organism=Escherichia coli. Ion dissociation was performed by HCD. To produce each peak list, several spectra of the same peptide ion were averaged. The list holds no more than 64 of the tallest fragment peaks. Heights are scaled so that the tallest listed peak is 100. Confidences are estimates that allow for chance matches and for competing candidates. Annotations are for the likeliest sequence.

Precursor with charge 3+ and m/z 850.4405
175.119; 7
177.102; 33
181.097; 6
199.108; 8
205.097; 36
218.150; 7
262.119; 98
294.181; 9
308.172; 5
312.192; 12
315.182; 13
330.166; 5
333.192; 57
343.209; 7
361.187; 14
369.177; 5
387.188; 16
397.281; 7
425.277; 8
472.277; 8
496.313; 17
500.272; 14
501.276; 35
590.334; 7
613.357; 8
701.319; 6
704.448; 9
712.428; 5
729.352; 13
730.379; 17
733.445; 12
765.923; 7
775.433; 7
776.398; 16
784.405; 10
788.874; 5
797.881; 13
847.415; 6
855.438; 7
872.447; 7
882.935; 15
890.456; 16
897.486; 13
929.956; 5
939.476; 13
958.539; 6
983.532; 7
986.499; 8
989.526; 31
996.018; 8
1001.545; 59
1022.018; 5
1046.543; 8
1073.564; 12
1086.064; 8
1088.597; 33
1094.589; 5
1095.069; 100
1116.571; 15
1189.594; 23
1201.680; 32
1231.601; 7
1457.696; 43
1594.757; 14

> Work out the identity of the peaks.
218.150 y2 +AK | 590.334 y6 | 776.398 y8 +GE | 1001.545 y10 +PK | 501.276 y10++ | 1116.571 y11 +D | 1231.601 y12 +N(deam) | 1457.696 y14 +PE | 729.352 y14++ | 1594.757 y15 +H | 797.881 y15++ | 847.415 y16++ +V | 882.935 y17++ +A | 939.476 y18++ +I | 996.018 y19++ +L | 1046.543 y20++ +T | 1095.069 y21++ +P | 205.097 b2 +GF | 262.119 b3 +G | 361.187 b4 +V | 983.532 y10-H2O | 788.874 y15-H2O++ | 1086.064 y21-H2O++ | 177.102 a2 | 333.192 a4 | 181.097 int(PT-H2O) | 199.108 int(PT) | 294.181 int(PTL-H2O) | 308.172 int(AVH) | 312.192 int(PTL) | 397.281 int(LIAV) | 425.277 int(PTLI) | 496.313 int(PTLIA)

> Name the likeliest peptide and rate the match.
GFGVPTLIAVHPEN(deam)DPKGEGMAIAK
How sure: confident, 99%